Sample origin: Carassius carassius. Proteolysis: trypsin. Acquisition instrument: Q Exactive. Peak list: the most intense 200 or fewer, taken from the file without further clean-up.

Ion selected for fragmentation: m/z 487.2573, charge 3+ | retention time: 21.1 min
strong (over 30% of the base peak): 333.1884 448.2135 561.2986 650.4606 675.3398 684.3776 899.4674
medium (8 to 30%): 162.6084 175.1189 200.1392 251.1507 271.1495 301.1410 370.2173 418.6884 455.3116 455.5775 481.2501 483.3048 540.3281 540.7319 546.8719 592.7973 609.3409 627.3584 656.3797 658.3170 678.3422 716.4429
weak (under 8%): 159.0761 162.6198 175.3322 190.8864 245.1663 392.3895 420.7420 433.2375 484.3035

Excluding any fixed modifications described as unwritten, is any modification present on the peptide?
None.

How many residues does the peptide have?
Peptide length = 14 residues.

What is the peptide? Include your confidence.
NRVIGSGTNLDSAR (prob. 99%)

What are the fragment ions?
- int. GT, 159.0761
- y1+, 175.1189
- b2+, 271.1495
- y3+, 333.1884
- b3+, 370.2173
- y4+, 448.2135
- a4+, 455.3116
- precursor-H2O+++, 481.2501
- b4+, 483.3048
- b4+ 13C, 484.3035
- b5+, 540.3281
- y5+, 561.2986
- b6-H2O+, 609.3409
- b6+, 627.3584
- a7+, 656.3797
- y6-NH3+, 658.3170
- y6+, 675.3398
- b7+, 684.3776
- b9+, 899.4674

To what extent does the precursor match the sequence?
Expected m/z 487.2586; deviation -2.6 ppm.

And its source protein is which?
L-lactate dehydrogenase (LOC113067301, A0A6P6MFM4, Carassius auratus), residues 157 to 170; number of other genes with the same peptide: 1.

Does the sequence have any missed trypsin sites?
1, located after R2.